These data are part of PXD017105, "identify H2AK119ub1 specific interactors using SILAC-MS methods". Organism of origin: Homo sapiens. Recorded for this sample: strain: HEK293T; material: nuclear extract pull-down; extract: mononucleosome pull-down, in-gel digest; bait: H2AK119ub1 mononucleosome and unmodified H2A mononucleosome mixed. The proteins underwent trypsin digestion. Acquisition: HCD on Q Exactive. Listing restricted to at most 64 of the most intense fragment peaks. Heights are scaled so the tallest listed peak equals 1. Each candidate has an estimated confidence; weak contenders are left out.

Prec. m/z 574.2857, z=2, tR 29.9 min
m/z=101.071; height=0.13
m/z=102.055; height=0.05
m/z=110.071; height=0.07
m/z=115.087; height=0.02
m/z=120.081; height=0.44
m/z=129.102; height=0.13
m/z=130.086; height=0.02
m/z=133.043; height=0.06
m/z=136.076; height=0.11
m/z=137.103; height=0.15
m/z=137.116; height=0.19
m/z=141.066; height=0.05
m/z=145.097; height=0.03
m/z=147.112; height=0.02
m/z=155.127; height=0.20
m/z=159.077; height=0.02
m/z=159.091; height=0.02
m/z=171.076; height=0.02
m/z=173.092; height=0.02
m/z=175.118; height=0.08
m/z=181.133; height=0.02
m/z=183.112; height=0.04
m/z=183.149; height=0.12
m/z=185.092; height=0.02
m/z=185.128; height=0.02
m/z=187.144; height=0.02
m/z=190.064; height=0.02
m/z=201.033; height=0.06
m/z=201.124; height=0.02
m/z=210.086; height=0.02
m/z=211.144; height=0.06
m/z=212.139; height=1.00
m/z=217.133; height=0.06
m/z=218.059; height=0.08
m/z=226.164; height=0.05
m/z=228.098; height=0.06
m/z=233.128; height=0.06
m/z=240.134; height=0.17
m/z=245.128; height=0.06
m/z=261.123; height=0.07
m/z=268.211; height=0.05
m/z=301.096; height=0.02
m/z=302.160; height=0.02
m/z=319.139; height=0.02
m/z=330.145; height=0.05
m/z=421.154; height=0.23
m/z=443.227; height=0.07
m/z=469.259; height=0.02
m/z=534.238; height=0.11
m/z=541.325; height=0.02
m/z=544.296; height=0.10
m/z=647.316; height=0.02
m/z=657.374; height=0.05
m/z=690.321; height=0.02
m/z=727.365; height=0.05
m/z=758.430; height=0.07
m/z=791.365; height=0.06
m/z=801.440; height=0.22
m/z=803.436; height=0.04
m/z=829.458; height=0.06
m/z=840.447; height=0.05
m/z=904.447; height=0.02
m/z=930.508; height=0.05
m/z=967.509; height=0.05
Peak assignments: [(155.127, "y1 +K[Label:13C(6)15N(2)]"), (226.164, "y2 +A"), (544.296, "y5 +GNF"), (657.374, "y6 +L"), (758.430, "y7 +T"), (829.458, "y8 +A"), (930.508, "y9 +T"), (218.059, "b2 +GC[Carbamidomethyl]"), (137.116, "y1-H2O"), (301.096, "b3-H2O"), (190.064, "a2"), (319.139, "int. GNF"), (120.081, "immonium F"), (133.043, "immonium C(cam)")]
First choice: GC[Carbamidomethyl]TATLGNFAK[Label:13C(6)15N(2)]
Chance of being right: 99%
Modified residues: carbamidomethylation on C2 and a heavy SILAC label on K11; Molecular formula: C42[13C]6H78N12[15N]2O16S; Monoisotopic mass: 1146.5583 Da; Mass error: -1.3 ppm; Matched intensity: 27%; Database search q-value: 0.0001; Source protein: Small ribosomal subunit protein uS5 (RPS2, P15880); Taxon: Homo sapiens; Precursor neutral mass: 1146.557 Da; Residues whose order the peaks leave open: G1-C2, G7-F9